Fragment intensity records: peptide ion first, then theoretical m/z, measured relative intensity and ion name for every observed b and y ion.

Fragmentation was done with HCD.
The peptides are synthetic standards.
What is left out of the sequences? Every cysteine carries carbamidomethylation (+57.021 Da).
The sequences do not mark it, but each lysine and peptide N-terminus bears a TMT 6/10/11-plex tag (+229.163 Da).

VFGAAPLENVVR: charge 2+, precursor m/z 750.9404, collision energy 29
175.12  46.00 "y1" | 274.19  4.00 "y2"
329.24  89.99 "b1" | 373.26  4.00 "y3"
476.31  32.01 "b2" | 487.30  26.00 "y4"
533.33  13.00 "b3" | 604.37  30.00 "b4"
675.40  66.99 "b5" | 729.43  10.00 "y6"
826.48  40.99 "y7" | 885.54  5.00 "b7"
897.52  21.00 "y8" | 968.55  5.00 "y9"
1014.58  23.00 "b8" | 1025.57  36.01 "y10"
1128.63  13.00 "b9" | 1172.64  100.00 "y11"
1227.69  17.00 "b10" | 1326.76  25.00 "b11"

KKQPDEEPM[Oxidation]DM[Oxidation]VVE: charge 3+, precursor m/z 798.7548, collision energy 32
148.06  14.70 "y1" | 247.13  32.34 "y2"
472.85  2.94 "b2++" | 536.88  14.70 "b3++"
642.92  55.85 "b5++" | 771.96  100.00 "b7++"
820.48  5.88 "b8++" | 894.00  14.70 "b9++"
951.52  50.00 "b10++" | 1025.03  29.40 "b11++"
1074.57  11.76 "b12++"

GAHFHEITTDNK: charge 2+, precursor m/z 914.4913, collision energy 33
287.19  9.00 "b1" | 358.23  29.00 "b2"
376.28  15.00 "y1" | 490.32  100.00 "y2"
495.29  50.00 "b3" | 642.36  60.01 "b4"
706.39  18.99 "y4" | 779.42  40.99 "b5"
807.44  38.99 "y5" | 908.46  45.00 "b6"
920.53  37.99 "y6" | 1021.54  18.99 "b7"
1049.57  37.01 "y7" | 1186.63  40.99 "y8"
1333.69  17.00 "y9" | 1338.66  45.00 "b10"
1470.75  17.00 "y10"

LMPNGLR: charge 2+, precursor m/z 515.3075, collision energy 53
175.12  70.02 "y1" | 288.20  4.00 "y2"
343.25  100.00 "b1" | 345.22  7.00 "y3"
459.27  3.00 "y4" | 474.29  62.99 "b2"
556.32  12.00 "y5" | 685.39  9.00 "b4"
687.36  4.00 "y6" | 742.41  2.00 "b5"

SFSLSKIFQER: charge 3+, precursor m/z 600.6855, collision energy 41
175.12  100.00 "y1" | 304.16  5.00 "y2"
317.20  28.00 "b1" | 432.22  6.00 "y3"
464.27  15.00 "b2" | 525.32  3.00 "y6++"
551.30  20.00 "b3" | 554.84  47.00 "b6++"
568.83  5.00 "y7++" | 579.29  12.00 "y4"
611.38  22.00 "b7++" | 625.38  4.00 "y8++"
664.39  12.00 "b4" | 668.89  10.00 "y9++"
684.92  11.00 "b8++" | 692.37  9.00 "y5"
742.43  14.00 "y10++" | 748.95  11.00 "b9++"
751.42  8.00 "b5" | 813.47  25.00 "b10++"
1049.63  2.00 "y6" | 1136.66  5.00 "y7"
1249.75  2.00 "y8" | 1336.78  2.00 "y9"
1483.85  2.00 "y10"

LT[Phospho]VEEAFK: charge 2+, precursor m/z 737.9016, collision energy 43
343.25  77.98 "b1" | 376.28  100.00 "y1"
523.34  56.98 "y2" | 524.27  3.00 "b2"
594.38  56.98 "y3" | 723.42  29.00 "y4"
852.47  31.01 "y5" | 951.53  21.00 "y6"

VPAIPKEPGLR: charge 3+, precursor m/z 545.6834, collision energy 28
175.12  12.00 "y1" | 329.24  48.00 "b1"
442.28  50.98 "y4" | 497.33  8.00 "b3"
513.32  17.00 "y7++" | 532.87  5.00 "b6++"
569.86  3.00 "y8++" | 597.39  89.99 "b7++"
605.38  2.00 "y9++" | 610.41  6.00 "b4"
653.91  100.00 "y10++" | 674.42  4.00 "b9++"
730.97  11.00 "b10++" | 1025.63  3.00 "y7"

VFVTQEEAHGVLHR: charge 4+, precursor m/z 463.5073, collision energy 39
175.12  30.00 "y1" | 312.18  10.00 "y2"
329.24  66.99 "b1" | 359.71  21.00 "y6++"
395.23  6.00 "y7++" | 425.26  18.01 "y3"
459.75  4.00 "y8++" | 476.31  100.00 "b2"
524.27  3.00 "y9++" | 575.38  30.00 "b3"
581.35  45.00 "y5" | 588.30  1.00 "y10++"
638.82  2.00 "y11++" | 676.42  3.00 "b4"
718.41  13.00 "y6" | 789.45  7.00 "y7"
918.49  4.00 "y8" | 1047.53  3.00 "y9"

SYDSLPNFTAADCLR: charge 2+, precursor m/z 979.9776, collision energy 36
175.12  25.00 "y1" | 288.20  5.00 "y2"
317.20  29.00 "b1" | 448.23  73.00 "y3"
480.27  12.00 "b2" | 563.26  6.00 "y4"
595.29  100.00 "b3" | 634.30  7.00 "y5"
682.32  68.02 "b4" | 705.33  9.00 "y6"
795.41  66.99 "b5" | 806.38  12.00 "y7"
953.45  9.00 "y8" | 1006.50  11.00 "b7"
1067.49  6.00 "y9" | 1153.57  6.00 "b8"
1164.55  96.00 "y10" | 1254.62  3.00 "b9"
1277.63  11.00 "y11" | 1325.66  2.00 "b10"
1364.66  58.01 "y12" | 1479.69  9.00 "y13"
1511.72  8.00 "b12" | 1642.75  9.00 "y14"
1784.84  3.00 "b14"

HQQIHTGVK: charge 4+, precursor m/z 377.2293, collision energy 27
184.12  20.00 "b1++" | 248.15  4.00 "b2++"
291.83  13.00 "b5+++" | 312.18  21.00 "b3++"
325.52  9.00 "b6+++" | 344.52  8.00 "b7+++"
367.23  27.00 "b1" | 368.72  27.00 "b4++"
376.28  100.00 "y1" | 377.55  10.00 "b8+++"
385.74  2.00 "y5++" | 437.25  21.00 "b5++"
475.34  25.00 "y2" | 487.77  3.00 "b6++"
495.29  3.00 "b2" | 506.31  4.00 "y7++"
516.28  12.00 "b7++" | 532.37  35.01 "y3"
623.35  8.00 "b3" | 633.41  8.00 "y4"
736.43  18.99 "b4"